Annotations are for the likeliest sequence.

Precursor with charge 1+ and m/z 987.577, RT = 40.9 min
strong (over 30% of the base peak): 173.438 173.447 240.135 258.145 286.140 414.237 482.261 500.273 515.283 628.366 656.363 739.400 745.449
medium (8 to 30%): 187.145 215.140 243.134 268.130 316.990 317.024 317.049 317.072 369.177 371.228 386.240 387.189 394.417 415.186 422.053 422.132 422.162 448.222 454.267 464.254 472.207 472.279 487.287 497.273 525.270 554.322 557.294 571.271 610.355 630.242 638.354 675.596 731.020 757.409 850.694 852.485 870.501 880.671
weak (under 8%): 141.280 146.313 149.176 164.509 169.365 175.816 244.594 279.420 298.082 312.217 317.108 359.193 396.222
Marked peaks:
745.449  y7
243.134  b2
371.228  b3
500.273  b4
557.294  b5
656.363  b6
757.409  b7
870.501  b8
482.261  b4-H2O
638.354  b6-H2O
739.400  b7-H2O
852.485  b8-H2O
215.140  a2
472.279  a4
628.366  a6
240.135  internal-GVT-H2O
258.145  internal-GVT
268.130  internal-EGV-H2O
286.140  internal-EGV
369.177  internal-EKE-H2O
387.189  internal-EKE
414.237  internal-KEGV
Peptide call: IEKEGVTLV (prob. 99%)
PTMs: none
Elemental formula: C44H78N10O15
Calculated monoisotopic mass: 986.5648 Da
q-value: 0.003
From protein: Probable thioesterase PNKD (PNKD, Q8N490)
Organism: Homo sapiens
Observed mass: 986.570 Da
Order taken from the database: I1-E2

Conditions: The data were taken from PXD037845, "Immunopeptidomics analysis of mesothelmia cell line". This one is from Homo sapiens. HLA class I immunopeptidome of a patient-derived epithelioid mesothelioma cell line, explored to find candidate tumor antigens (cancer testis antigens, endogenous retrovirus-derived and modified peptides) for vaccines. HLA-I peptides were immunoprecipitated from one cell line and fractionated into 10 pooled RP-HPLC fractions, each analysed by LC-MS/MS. Which protease was used? None; the peptides were measured undigested. MS/MS acquired on Orbitrap Fusion.